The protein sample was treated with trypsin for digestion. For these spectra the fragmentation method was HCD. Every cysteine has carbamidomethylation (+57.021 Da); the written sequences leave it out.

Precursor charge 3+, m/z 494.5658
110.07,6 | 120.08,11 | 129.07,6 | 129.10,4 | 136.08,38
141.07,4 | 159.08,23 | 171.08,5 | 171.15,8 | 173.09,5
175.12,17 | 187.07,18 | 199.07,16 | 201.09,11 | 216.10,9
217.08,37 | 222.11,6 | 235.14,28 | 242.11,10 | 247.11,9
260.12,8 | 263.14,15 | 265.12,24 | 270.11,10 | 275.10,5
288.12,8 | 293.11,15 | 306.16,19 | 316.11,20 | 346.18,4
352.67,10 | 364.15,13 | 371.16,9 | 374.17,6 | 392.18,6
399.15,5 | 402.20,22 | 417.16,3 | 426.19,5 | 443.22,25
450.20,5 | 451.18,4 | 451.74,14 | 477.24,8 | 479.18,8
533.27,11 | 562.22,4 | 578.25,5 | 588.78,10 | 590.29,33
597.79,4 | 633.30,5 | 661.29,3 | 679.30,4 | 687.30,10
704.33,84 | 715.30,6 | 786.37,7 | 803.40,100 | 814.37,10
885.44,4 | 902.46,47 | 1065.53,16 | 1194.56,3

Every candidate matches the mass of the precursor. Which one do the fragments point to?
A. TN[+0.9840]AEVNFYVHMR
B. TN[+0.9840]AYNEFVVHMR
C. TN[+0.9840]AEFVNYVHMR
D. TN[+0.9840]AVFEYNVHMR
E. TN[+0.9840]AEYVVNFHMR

E; TN[+0.9840]AEYVVNFHMR. Matches among the b and y ions: 12 for A, 10 for B, 12 for C, 9 for D and 20 for E.

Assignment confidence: firm
Fragment matches: 110.07: Imm-H, 120.08: Imm-F, 136.08: Imm-Y, 159.08: N[+0.9840]A-CO internal, 173.09: AE-CO internal, 175.12: y1, 187.07: N[+0.9840]A internal, 199.07: b2-H2O, 201.09: AE internal, 217.08: b2, 222.11: y3++, 235.14: YV-CO internal, 260.12: a3, 263.14: YV internal, 265.12: EY-CO internal, 270.11: b3-H2O, 275.10: EY-H2O internal, 288.12: b3, 293.11: EY internal, 306.16: y2, 316.11: N[+0.9840]AE internal, 352.67: y5++, 364.15: AEY internal, 374.17: EYV-H2O internal, 392.18: EYV internal, 399.15: b4-H2O, 402.20: y6++, 417.16: b4, 426.19: y3-NH3, 443.22: y3, 451.74: y7++, 479.18: N[+0.9840]AEY internal, 533.27: y8++, 562.22: b5-H2O, 588.78: y9-H2O++, 590.29: y4, 597.79: y9++, 633.30: y10++, 661.29: b6-H2O, 679.30: b6, 687.30: y5-NH3, 704.33: y5, 786.37: y6-NH3, 803.40: y6, 885.44: y7-NH3, 902.46: y7, 1065.53: y8, 1194.56: y9